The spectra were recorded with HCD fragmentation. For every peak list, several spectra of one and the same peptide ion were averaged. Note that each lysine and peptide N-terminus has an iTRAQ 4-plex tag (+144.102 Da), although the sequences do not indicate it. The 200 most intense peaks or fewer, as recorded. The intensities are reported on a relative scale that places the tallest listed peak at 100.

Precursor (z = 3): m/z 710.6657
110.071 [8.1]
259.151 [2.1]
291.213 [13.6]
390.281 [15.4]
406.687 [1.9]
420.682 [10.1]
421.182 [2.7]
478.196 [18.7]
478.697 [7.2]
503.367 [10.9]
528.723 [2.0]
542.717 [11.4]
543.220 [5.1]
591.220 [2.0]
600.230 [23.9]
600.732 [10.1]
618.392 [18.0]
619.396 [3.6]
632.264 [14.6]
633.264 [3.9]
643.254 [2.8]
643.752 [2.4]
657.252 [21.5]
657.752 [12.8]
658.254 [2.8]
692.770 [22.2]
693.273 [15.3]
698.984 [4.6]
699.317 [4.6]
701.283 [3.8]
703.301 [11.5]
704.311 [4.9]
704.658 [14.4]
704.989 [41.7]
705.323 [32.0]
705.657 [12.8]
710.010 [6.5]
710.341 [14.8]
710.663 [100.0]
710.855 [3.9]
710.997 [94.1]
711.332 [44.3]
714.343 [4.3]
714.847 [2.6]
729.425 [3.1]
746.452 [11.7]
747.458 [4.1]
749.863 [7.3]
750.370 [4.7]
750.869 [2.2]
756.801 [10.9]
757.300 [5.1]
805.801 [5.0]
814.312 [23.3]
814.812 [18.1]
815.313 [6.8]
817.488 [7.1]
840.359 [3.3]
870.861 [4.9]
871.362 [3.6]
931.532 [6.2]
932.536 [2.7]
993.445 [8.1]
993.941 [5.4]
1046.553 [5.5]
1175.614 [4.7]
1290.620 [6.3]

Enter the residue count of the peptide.
The peptide is 16 residues long.

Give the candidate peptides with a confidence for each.
NEEDAHDEDNAQDIVK (prob. 99%)

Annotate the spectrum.
710.663 prec^3+, 710.997 prec^3+ 13C, 711.332 prec^3+ 13C2, 704.989 prec-NH3^3+, 705.323 prec-NH3^3+ 13C, 600.230 b9^2+, 814.312 b13^2+, 692.770 b11^2+, 657.252 b10^2+, 478.196 b7^2+, 814.812 b13^2+ 13C, 618.392 y4, 390.281 y2, 693.273 b11^2+ 13C, 632.264 b4, 704.658 prec-H2O^3+, 291.213 y1, 657.752 b10^2+ 13C, 705.657 prec-NH3^3+ 13C2, 746.452 y5, 703.301 b5, 542.717 b8^2+, 503.367 y3, 756.801 b12^2+, 600.732 b9^2+ 13C, 420.682 b6^2+, 110.071 immonium H, 749.863 y12^2+, 478.697 b7^2+ 13C, 817.488 y6, 815.313 b13^2+ 13C2, 1290.620 y10, 931.532 y7, 1046.553 y8, 543.220 b8^2+ 13C, 757.300 b12^2+ 13C, 805.801 b13-NH3^2+, 870.861 b14^2+, 704.311 b5 13C, 750.370 y12^2+ 13C, 714.343 y11^2+, 747.458 y5 13C, 633.264 b4 13C, 619.396 y4 13C, 871.362 b14^2+ 13C, 840.359 b6, 729.425 y5-NH3, 658.254 b10^2+ 13C2, 421.182 b6^2+ 13C, 932.536 y7 13C, 714.847 y11^2+ 13C, 750.869 y12^2+ 13C2, 259.151 b1, 591.220 b9-H2O^2+